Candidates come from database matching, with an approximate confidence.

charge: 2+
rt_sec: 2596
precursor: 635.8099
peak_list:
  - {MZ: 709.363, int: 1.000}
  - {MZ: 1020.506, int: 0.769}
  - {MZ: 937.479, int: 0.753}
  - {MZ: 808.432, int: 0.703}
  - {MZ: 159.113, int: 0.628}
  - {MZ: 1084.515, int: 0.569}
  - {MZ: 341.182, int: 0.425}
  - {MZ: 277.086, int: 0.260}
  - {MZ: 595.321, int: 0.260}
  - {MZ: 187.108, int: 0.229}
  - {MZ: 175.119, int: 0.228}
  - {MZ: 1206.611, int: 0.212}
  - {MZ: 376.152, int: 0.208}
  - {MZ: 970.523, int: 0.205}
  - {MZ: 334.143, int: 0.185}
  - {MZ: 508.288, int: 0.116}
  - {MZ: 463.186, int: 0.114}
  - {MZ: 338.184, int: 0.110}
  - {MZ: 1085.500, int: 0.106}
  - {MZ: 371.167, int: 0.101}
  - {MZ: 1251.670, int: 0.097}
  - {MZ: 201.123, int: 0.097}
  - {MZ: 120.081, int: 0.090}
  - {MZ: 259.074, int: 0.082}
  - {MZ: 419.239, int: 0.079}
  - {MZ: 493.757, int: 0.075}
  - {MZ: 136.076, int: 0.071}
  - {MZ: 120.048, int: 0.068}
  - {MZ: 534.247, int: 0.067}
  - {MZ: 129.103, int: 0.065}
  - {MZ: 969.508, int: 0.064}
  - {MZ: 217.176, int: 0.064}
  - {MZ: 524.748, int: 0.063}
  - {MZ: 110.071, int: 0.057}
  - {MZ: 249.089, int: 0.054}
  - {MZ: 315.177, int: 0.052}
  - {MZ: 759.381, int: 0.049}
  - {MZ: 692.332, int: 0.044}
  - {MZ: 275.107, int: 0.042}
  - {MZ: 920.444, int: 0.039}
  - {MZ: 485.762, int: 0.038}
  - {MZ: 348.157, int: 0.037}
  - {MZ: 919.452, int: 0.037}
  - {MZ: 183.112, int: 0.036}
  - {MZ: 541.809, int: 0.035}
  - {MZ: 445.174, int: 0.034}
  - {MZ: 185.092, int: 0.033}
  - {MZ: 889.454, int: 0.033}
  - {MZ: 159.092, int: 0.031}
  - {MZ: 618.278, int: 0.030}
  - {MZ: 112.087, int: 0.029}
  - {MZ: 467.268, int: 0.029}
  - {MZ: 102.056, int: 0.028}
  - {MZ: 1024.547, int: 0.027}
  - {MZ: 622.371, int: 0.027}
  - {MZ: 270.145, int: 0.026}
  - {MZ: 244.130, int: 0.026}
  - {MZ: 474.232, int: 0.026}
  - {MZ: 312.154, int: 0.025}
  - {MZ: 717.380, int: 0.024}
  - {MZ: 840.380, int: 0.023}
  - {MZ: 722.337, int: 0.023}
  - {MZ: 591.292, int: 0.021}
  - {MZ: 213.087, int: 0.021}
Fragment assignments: y1 at 175.119; y2 at 338.184; y4 at 508.288; y5 at 595.321; y6 at 709.363; y7 at 808.432; y8 at 937.479; y9 at 1084.515; b2 at 187.108; b3 at 334.143; b4 at 463.186; y6-NH3 at 692.332; y8-NH3 at 920.444; y9-CH4SO at 1020.506; y9-NH3^2+ at 534.247; b3-CH4SO at 270.145; b4-H2O at 445.174; a2 at 159.113; internal M(ox)E-CO at 249.089; internal M(ox)E-H2O at 259.074; internal M(ox)E at 277.086; internal VM(ox)E at 376.152; imm. E at 102.056; imm. R-NH3 at 112.087; imm. Y at 136.076
Best match: SVM(ox)EVNSGIYR
Probability correct: 99%
Other possibilities: nothing close
Calculated mass: 1269.6023 Da
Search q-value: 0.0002
From protein: Heat shock 70 kDa protein 14 (HSPA14, Q0VDF9)
Residues: 206-216
Measured neutral mass: 1269.605 Da
Order taken from the database: S1-V2, G8-I9

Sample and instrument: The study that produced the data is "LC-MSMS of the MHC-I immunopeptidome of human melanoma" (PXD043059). Species of origin: Homo sapiens. Sample details: extract: MHC class I immunoprecipitated peptides. Enzyme: none (no digestion step). Tandem mass spectra were obtained on orbitrap.